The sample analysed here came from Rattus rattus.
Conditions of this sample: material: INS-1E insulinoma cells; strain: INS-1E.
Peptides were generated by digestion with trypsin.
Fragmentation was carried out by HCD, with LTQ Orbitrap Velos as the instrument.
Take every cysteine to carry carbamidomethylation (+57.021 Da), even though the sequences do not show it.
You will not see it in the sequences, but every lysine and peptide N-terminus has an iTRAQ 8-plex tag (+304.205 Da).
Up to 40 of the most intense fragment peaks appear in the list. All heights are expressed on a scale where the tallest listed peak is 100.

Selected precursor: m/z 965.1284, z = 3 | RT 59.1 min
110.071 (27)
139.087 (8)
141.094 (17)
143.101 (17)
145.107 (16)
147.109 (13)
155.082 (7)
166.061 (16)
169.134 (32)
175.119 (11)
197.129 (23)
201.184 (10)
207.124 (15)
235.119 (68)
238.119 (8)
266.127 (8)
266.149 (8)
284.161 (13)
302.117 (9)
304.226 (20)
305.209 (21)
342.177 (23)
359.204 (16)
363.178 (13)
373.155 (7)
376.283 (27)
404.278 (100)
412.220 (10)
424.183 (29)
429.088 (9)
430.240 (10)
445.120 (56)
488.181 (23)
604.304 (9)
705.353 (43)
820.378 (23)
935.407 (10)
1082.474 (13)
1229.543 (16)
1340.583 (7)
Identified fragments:
m/z 175.119: y1+
m/z 359.204: y3+
m/z 430.240: y4+
m/z 604.304: y6+
m/z 705.353: y7+
m/z 820.378: y8+
m/z 935.407: y9+
m/z 1082.474: y10+
m/z 1229.543: y11+
m/z 404.278: b1+
m/z 342.177: y3-NH3+
m/z 1340.583: y12-NH3+
m/z 376.283: a1+
m/z 155.082: int(PG)
m/z 169.134: int(PV-CO)
m/z 197.129: int(PV)
m/z 207.124: int(PH-CO)
m/z 235.119: int(PH)
m/z 266.127: int(HQ)
m/z 266.149: int(PVS-H2O)
m/z 284.161: int(PVS)
m/z 302.117: int(PGM[+15.9949])
m/z 363.178: int(PHQ)
m/z 373.155: int(PGM[+15.9949]A)
m/z 412.220: int(PVSQ)
m/z 488.181: int(PGM[+15.9949]AD)
m/z 110.071: Imm-H
m/z 305.209: whole tag
Leading candidate: VPVSQPGM[+15.9949]ADPHQFFDDTSSAPSR (highly likely)
Mods: oxidation on M8 | Monoisotopic mass: 2892.3655 Da | Intensity explained: 73% | Bond coverage: 10 of 23 | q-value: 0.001 | Neutral mass: 2892.363 Da | Order not fixed by the main ion series: P2-Q13, P22-S23